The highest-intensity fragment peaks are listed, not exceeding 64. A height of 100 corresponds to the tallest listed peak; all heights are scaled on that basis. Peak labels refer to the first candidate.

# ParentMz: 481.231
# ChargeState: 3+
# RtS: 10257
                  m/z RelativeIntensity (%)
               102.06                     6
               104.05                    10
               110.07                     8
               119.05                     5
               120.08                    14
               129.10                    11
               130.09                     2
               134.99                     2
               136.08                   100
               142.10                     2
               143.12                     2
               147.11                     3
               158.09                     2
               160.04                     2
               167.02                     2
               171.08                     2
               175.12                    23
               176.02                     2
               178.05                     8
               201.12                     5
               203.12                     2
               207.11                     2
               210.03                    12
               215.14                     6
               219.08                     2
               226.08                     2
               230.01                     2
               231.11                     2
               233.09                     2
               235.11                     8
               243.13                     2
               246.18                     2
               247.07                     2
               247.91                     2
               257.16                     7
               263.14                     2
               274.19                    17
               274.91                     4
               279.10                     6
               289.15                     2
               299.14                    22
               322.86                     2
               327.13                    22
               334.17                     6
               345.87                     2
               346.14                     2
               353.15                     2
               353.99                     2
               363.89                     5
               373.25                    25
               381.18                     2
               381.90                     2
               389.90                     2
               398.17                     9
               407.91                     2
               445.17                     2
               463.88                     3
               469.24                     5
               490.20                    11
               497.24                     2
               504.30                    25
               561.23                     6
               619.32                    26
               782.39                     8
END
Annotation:
104.05 → M immonium
136.08 → Y immonium
158.09 → y1-NH3+
175.12 → y1+
203.12 → internal-MV-CO
207.11 → internal-YA-CO
219.08 → internal-DM-CO
231.11 → internal-MV
235.11 → internal-YA
247.07 → internal-DM
257.16 → y2-NH3+
263.14 → internal-VY
274.19 → y2+
279.10 → internal-YD
299.14 → a2+
327.13 → b2+
334.17 → internal-YAV
346.14 → internal-DMV
373.25 → y3+
398.17 → internal-YYA
490.20 → b3+
497.24 → internal-YYAV
504.30 → y4+
561.23 → b4+
619.32 → y5+
782.39 → y6+
Candidates, best first:
1. YYYAVYDMVVR 99%
Mods: none
Intensity explained: 71%
Residues whose order the peaks leave open: none

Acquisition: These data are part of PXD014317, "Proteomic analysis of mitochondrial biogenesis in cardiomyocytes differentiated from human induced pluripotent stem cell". Species listed for the study: Homo sapiens and Mus musculus. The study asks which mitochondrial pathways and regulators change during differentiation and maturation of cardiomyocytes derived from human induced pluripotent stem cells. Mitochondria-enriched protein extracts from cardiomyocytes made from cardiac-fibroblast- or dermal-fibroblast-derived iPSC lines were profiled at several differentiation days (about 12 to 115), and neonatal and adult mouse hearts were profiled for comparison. Digestion protease: trypsin. The peptides were measured on Q Exactive.